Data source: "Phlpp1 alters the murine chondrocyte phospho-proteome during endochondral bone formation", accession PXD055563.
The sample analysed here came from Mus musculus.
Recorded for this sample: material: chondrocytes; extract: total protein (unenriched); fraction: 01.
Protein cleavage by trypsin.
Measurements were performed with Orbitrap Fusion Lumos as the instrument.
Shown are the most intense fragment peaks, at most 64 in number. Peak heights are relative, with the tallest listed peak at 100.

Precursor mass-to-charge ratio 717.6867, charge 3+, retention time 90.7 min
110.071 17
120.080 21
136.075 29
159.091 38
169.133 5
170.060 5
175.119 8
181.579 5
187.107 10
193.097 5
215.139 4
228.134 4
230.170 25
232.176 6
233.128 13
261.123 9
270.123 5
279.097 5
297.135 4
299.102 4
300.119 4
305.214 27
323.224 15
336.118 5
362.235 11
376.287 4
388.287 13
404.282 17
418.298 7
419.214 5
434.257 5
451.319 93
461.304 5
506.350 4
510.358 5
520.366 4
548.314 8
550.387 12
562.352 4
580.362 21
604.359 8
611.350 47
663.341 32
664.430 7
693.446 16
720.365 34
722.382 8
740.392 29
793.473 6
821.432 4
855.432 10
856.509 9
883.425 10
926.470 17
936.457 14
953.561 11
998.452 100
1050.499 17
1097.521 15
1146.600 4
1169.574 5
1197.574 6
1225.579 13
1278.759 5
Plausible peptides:
1) [TMTpro]-GWDGYDVQWEC[Carbamidomethyl]K[TMTpro] (99%)
Modifications: a TMTpro tag on the N-terminus, carbamidomethylation on C11 and a TMTpro tag on K12
Theoretical neutral mass: 2150.0388 Da
Mass error: -0.3 ppm
Share of listed intensity explained: 58%
Bond coverage: 11 of 11
Source protein: Store-operated calcium entry-associated regulatory factor (Saraf, Q8R3Q0)
Position in protein: 88-99
Taxon: Mus musculus
Precursor neutral mass: 2150.038 Da
Stretches of unproven order: none
Matched peaks: y1 451.319; y2 611.350; y3 740.392; y4 926.470; b1 362.235; b2 548.314; b3 663.341; b4 720.365; b5 883.425; b6 998.452; b7 1097.521; b8 1225.579; y3-H2O 722.382; a5 855.432; internal-VQ 228.134; internal-YD 279.097; internal-DGY 336.118; imm. Y 136.075; imm. W 159.091; intact tag 305.214